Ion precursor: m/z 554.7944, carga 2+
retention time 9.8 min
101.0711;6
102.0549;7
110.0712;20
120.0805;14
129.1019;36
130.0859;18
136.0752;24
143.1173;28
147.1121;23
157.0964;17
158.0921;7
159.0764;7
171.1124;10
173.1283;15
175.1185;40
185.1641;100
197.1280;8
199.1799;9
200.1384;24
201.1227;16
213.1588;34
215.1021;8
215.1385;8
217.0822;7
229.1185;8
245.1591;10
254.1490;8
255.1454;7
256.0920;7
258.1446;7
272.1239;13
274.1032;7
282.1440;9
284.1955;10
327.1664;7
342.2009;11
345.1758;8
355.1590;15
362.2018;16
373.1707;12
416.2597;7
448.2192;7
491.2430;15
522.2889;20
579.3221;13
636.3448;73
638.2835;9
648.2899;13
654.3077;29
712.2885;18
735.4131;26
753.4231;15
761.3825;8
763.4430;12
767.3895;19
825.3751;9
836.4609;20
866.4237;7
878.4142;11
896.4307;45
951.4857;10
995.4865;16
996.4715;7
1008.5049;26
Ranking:
- LVEIYENTK 90%
Mods: none; Precursor error: -6.3 ppm; Species: Dictyostelium discoideum; Precursor neutral mass: 1107.574 Da; Residues the ladder does not order: L1-V2, N7-T8
Peak assignments:
  185.1641 a(2)
  896.4307 y(7)
  129.1019 y(1)-H2O
  213.1588 b(2)
  654.3077 y(5)
  136.0752 Imm-Y
  147.1121 y(1)
  767.3895 y(6)
  130.0859 y(1)-NH3
  362.2018 y(3)
  491.2430 y(4)
  878.4142 y(7)-H2O
  342.2009 b(3)
  345.1758 y(3)-NH3
  102.0549 Imm-E

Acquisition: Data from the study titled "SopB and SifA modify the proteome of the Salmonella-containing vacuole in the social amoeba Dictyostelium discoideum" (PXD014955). Species listed for the study: Dictyostelium discoideum and Salmonella enterica subsp. enterica serovar Typhimurium str. 14028S. Sample details: fraction: gel slice 3. Digested with trypsin. MS/MS on Q Exactive, fragmentation by HCD.